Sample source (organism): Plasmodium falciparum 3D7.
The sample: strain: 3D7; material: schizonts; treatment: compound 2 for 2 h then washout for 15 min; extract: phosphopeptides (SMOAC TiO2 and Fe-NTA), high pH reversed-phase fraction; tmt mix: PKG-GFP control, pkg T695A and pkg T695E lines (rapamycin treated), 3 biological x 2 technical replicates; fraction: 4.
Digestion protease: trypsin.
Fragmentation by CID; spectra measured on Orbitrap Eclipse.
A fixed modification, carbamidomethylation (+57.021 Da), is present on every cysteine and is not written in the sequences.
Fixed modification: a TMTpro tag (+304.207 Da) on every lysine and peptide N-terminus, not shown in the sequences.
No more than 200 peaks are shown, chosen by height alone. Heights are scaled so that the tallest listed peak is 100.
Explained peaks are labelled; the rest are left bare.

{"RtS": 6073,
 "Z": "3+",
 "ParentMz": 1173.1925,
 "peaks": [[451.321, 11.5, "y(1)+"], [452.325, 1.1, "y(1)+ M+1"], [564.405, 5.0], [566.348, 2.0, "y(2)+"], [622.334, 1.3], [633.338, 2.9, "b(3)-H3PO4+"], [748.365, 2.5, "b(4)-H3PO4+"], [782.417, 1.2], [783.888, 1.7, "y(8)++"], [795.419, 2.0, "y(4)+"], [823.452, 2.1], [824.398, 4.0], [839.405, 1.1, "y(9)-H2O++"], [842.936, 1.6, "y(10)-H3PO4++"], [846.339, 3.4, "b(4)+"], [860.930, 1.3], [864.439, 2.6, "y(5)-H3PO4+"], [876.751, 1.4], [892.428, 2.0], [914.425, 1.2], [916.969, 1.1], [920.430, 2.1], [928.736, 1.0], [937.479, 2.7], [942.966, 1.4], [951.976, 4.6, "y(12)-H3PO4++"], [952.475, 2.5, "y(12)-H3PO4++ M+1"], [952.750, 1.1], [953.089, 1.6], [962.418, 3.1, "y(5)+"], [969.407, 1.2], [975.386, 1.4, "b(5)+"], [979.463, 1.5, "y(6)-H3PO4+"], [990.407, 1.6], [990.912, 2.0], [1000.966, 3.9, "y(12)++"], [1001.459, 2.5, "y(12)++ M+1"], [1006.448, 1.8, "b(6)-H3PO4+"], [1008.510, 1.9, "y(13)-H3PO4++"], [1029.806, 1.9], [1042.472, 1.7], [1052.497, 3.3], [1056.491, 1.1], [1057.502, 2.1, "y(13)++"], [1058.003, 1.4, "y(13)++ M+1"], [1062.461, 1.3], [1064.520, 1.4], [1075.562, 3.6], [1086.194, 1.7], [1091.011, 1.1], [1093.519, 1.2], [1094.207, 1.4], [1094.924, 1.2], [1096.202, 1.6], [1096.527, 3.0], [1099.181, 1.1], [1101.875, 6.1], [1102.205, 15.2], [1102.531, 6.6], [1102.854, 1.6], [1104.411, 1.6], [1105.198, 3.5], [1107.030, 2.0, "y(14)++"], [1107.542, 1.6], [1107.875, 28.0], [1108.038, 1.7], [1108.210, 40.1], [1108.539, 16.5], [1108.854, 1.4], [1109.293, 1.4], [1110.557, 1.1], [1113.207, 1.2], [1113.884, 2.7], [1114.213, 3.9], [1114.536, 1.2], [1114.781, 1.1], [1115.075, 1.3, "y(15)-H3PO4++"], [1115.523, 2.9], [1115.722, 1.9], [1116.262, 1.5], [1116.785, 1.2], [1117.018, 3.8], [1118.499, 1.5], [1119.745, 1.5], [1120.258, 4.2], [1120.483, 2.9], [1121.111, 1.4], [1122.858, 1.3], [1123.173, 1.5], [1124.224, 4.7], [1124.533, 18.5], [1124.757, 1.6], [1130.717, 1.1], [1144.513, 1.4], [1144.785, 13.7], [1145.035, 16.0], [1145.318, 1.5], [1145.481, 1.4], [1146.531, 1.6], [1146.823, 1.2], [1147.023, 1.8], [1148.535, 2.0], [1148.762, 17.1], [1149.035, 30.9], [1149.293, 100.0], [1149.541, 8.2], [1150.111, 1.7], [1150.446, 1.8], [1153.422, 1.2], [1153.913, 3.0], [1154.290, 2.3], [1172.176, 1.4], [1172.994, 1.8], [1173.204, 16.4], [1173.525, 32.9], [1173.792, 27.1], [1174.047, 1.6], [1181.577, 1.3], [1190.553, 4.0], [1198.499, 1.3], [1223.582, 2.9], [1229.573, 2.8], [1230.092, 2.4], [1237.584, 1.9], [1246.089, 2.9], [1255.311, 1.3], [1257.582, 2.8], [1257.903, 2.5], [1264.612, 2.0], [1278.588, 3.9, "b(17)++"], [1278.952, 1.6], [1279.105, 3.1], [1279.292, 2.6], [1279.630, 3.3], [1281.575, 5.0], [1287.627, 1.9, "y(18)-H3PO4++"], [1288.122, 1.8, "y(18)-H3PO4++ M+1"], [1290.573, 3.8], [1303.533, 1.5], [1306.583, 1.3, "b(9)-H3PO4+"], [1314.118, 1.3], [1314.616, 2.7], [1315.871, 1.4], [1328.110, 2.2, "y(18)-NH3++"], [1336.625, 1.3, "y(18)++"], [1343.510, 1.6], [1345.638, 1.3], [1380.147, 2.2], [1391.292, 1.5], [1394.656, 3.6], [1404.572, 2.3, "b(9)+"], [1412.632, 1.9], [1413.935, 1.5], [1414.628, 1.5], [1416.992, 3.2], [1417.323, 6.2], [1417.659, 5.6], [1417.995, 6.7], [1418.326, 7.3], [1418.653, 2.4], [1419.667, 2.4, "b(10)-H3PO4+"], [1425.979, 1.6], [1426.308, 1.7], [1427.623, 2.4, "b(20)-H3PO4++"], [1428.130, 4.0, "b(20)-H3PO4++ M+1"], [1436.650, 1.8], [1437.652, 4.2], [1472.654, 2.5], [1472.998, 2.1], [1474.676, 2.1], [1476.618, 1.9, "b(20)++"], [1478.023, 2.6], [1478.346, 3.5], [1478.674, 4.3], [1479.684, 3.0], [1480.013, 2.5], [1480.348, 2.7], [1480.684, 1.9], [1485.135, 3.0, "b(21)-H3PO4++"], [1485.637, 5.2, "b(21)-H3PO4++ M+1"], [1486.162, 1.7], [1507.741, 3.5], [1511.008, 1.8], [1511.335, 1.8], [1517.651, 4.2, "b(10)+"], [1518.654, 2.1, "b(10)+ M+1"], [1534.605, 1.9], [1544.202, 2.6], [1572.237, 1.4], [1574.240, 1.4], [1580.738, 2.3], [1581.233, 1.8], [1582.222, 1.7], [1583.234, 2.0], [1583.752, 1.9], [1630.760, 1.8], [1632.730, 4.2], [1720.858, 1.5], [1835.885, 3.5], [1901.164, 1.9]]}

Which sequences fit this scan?
NMT[Phospho]DEESNVISMSEGKDS[Phospho]NDDK (0.98)

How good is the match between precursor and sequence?
Calculated m/z 1173.1905 implies an error of +1.7 ppm.

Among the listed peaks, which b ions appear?
b4, b5, b9, b10, b17 and b20.

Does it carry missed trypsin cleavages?
Cleavage did not occur after K16; the total is 1.